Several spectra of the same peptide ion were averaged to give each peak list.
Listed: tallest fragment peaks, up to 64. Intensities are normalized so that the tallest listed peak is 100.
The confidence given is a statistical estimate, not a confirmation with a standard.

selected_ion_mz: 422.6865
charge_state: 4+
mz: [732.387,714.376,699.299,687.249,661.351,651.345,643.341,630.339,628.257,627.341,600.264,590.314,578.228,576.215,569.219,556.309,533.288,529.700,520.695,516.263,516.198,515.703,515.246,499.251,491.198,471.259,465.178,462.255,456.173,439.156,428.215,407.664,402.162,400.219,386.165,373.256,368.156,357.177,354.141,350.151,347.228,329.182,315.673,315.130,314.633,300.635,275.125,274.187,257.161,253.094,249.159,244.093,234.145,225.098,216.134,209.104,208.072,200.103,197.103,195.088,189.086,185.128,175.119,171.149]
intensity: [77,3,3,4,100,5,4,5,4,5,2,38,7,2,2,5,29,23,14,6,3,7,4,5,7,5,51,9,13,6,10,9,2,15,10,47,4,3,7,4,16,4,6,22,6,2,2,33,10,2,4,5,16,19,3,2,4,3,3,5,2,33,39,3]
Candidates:
1. SHEHHADDEPC[+57.0215]VVR, probability 0.99
Modified residues: carbamidomethylation on C11 | Elemental formula: C68H102N24O25S | Calculated monoisotopic mass: 1686.7169 Da | Intensity explained: 45% | Bond coverage: 12 of 13 | Protein's organism: Escherichia coli
Ion assignments: 465.178 = b8(2+), 373.256 = y3, 175.119 = y1, 274.187 = y2, 533.288 = y4, 529.700 = b9(2+), 225.098 = b2, 520.695 = b9-18(2+), 456.173 = b8-18(2+), 257.161 = y2-17, 407.664 = b7(2+), 578.228 = b10(2+), 354.141 = b3, 491.198 = b4, 314.633 = b5(2+), 315.673 = y5(2+), 439.156 = internal HADD, 516.263 = y4-17, 630.339 = y5, 350.151 = b6(2+), 628.257 = b5, 699.299 = b6, 197.103 = a2, 209.104 = internal HA, 569.219 = b10-18(2+), 275.125 = internal HH, 600.264 = a5

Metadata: Sample source (organism): Escherichia coli. Fragmentation was done with HCD.